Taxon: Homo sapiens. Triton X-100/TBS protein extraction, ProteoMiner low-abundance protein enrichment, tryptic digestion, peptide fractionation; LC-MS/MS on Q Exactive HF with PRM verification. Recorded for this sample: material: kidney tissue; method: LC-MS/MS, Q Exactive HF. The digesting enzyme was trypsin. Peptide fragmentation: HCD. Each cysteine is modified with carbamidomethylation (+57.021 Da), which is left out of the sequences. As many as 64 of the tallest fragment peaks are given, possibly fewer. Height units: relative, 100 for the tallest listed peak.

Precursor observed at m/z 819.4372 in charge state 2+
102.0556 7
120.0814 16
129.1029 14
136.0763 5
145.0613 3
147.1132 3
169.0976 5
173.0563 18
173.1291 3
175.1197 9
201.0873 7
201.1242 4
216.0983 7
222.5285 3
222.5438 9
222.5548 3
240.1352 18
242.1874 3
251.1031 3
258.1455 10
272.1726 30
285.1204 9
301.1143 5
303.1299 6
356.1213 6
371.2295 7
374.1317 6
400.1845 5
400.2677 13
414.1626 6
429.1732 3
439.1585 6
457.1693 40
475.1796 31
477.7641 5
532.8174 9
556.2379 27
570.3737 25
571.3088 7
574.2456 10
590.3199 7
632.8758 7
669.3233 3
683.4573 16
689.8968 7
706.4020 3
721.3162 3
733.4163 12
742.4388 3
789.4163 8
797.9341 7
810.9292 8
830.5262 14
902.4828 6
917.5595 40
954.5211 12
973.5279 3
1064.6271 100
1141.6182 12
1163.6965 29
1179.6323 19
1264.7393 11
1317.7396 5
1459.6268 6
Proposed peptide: [Carbamyl]-ESNTVFSFLGLKPR
Confidence: firm
Also possible: none
Modified residues: carbamylation on the N-terminus; Elemental formula: C74H116N20O22; Bonds covered: 12 of 13; Protein match: SH3 domain-binding glutamic acid-rich-like protein 2 (SH3BGRL2, Q9UJC5); Residues: 87-100; Species: Homo sapiens; Order taken from the database: G10-L11
What each peak is:
102.0556 7 "imm(E)"
120.0814 16 "imm(F)"
129.1029 14 "none"
136.0763 5 "none"
145.0613 3 "a1+"
147.1132 3 "none"
169.0976 5 "none"
173.0563 18 "b1+"
173.1291 3 "int(TV-CO)"
175.1197 9 "y1+"
201.0873 7 "none"
201.1242 4 "int(TV)"
216.0983 7 "int(NT)"
222.5285 3 "none"
222.5438 9 "none"
222.5548 3 "none"
240.1352 18 "none"
242.1874 3 "int(LK)"
251.1031 3 "none"
258.1455 10 "none"
272.1726 30 "y2+"
285.1204 9 "int(SNT-H2O)"
301.1143 5 "none"
303.1299 6 "int(SNT)"
356.1213 6 "b3-H2O+"
371.2295 7 "none"
374.1317 6 "b3+"
400.1845 5 "none"
400.2677 13 "y3+"
414.1626 6 "none"
429.1732 3 "none"
439.1585 6 "none"
457.1693 40 "b4-H2O+"
475.1796 31 "b4+"
477.7641 5 "none"
532.8174 9 "y9++"
556.2379 27 "b5-H2O+"
570.3737 25 "y5+"
571.3088 7 "none"
574.2456 10 "b5+"
590.3199 7 "none"
632.8758 7 "y11++"
669.3233 3 "none"
683.4573 16 "y6+"
689.8968 7 "y12++"
706.4020 3 "none"
721.3162 3 "b6+"
733.4163 12 "y13++"
742.4388 3 "none"
789.4163 8 "none"
797.9341 7 "none"
810.9292 8 "precursor-NH3++"
830.5262 14 "y7+"
902.4828 6 "none"
917.5595 40 "y8+"
954.5211 12 "none"
973.5279 3 "none"
1064.6271 100 "y9+"
1141.6182 12 "none"
1163.6965 29 "y10+"
1179.6323 19 "none"
1264.7393 11 "y11+"
1317.7396 5 "none"
1459.6268 6 "none"